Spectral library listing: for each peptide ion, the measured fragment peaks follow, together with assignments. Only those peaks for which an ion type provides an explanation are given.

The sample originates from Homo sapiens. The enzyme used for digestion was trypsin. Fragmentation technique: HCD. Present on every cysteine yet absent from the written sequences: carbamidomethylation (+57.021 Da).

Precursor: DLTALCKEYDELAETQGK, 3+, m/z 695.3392
101.072 7 immonium Q
102.056 14 immonium E
129.103 20 y1-H2O
133.044 8 immonium C(cam)
136.077 45 immonium Y
145.098 12 internal-TA-CO
173.093 12 internal-TA
185.129 9 internal-AL
201.089 9 internal-AE
201.125 100 a2
204.135 20 y2
229.120 41 b2
245.079 9 internal-DE
289.134 12 internal-CK
312.157 21 b3-H2O
315.167 10 y3-NH3
330.168 16 b3
332.196 12 y3
383.193 21 b4-H2O
401.205 10 b4
433.244 28 y4
544.276 7 y5-H2O
562.287 33 y5
633.323 78 y6
705.845 9 y12(2+)
746.408 26 y7
785.863 14 y13(2+)
786.359 17 y13(2+) iso1
842.404 22 y14(2+)
875.451 19 y8
877.919 17 y15(2+)
928.444 28 y16(2+)
931.461 15 b8
990.475 17 y9
1153.542 11 y10
1209.547 7 b10
1282.591 10 y11
1338.594 13 b11
Estimated probability: 0.99

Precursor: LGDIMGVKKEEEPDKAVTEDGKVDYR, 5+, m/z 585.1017
136.077 6 immonium Y
143.119 10 a2
171.114 12 b2
186.125 5 internal-GK
201.125 12 internal-VT
286.141 22 b3
338.184 70 y2
369.203 27 y6(2+)
426.717 7 y7(2+)
453.211 9 y3
531.605 11 y14(3+)
552.282 19 y4
591.292 5 y10(2+)
626.815 6 y11(2+)
690.863 4 y12(2+)
703.353 100 y18(3+)
737.400 6 y6
746.045 5 y19(3+)
746.378 7 y19(3+) iso1
796.901 8 y14(2+)
798.072 13 y21(3+)
841.755 9 y22(3+)
852.417 7 y7
1082.518 6 y9
Estimated probability: 0.99